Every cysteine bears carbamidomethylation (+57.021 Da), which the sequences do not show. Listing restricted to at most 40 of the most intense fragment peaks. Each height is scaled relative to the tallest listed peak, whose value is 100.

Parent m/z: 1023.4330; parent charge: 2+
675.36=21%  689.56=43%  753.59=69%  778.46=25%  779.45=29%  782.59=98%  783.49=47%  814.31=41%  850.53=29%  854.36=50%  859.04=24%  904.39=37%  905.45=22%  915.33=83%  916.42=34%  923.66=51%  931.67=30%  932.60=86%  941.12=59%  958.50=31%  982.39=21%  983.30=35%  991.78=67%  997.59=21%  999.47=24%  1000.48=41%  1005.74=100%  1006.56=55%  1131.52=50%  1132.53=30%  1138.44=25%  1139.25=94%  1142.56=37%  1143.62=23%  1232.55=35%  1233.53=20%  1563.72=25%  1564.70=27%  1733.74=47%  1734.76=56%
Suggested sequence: STKDQDNDLNTGNCAVM(+15.99)F
Match confidence: 90%
Lower-ranked matches: none
Modifications: oxidation on M17 | Molecular formula: C81H128N24O34S2 | Theoretical neutral mass: 2044.8466 Da | Share of listed intensity explained: 39% | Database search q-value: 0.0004 | Source protein: Ficolin-2 (FCN2, Q15485) | Protein positions: 244-261 | Protein's organism: Homo sapiens | Neutral mass: 2044.851 Da
Ion assignments: 814.31 = y7 | 915.33 = y8 | 1142.56 = y10 | 675.36 = b6 | 904.39 = b8 | 1131.52 = b10 | 1232.55 = b11 | 1563.72 = b14 | 1733.74 = b16 | 941.12 = b17^2 | 999.47 = b9-18 | 905.45 = b8 iso1 | 916.42 = y8 iso1 | 1132.53 = b10 iso1 | 1143.62 = y10 iso1 | 1233.53 = b11 iso1 | 1564.70 = b14 iso1 | 1734.76 = b16 iso1

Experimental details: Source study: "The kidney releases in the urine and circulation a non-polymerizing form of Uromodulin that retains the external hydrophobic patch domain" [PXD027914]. Species sampled: Homo sapiens. Recorded for this sample: method: Orbitrap Fusion Lumos, chymotrypsin digest, CID. The proteins underwent chymotrypsin digestion. Ion dissociation was performed by CID. The fragment scans are low resolution (about ±0.5 m/z).